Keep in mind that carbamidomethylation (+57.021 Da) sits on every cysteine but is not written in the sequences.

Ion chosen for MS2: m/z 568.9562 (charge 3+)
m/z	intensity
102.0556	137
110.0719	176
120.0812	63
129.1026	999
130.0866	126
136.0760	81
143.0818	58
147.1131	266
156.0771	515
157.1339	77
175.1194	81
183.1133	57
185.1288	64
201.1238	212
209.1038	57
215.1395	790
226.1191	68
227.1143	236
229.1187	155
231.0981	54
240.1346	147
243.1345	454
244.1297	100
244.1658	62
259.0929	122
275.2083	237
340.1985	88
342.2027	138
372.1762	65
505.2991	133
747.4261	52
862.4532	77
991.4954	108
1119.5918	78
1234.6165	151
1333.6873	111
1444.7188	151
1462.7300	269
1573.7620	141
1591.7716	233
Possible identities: {"IEEVDKEDEITEKK": 0.99}
Mods: none | Precursor mass error: +0.1 ppm | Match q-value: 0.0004 | Protein match: Nucleolar protein 58 (Nop58, Q6DFW4) | Protein positions: 445-458 | Species: Mus musculus | Observed mass: 1703.847 Da | Order not fixed by the main ion series: E9-I10, T11-E12
Fragment assignments: immonium E = 102.0556; y1-H2O = 129.1026; y1-NH3 = 130.0866; y1 = 147.1131; internal EV-CO = 201.1238; a2 = 215.1395; internal EV = 229.1187; internal TE = 231.0981; b2 = 243.1345; internal DK = 244.1297; internal EE = 259.0929; y2 = 275.2083; b3 = 372.1762; y4 = 505.2991; y6 = 747.4261; y7 = 862.4532; y8 = 991.4954; y9 = 1119.5918; y10 = 1234.6165; y11 = 1333.6873; y12-H2O = 1444.7188; y12 = 1462.7300; y13-H2O = 1573.7620; y13 = 1591.7716

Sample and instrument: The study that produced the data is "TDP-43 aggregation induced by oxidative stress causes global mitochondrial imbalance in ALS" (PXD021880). The biological source of the sample is Mus musculus. Enzyme used for proteolysis: trypsin. The data come from Q Exactive HF. Fragments with a clear isotope pattern were recalculated as singly charged ions.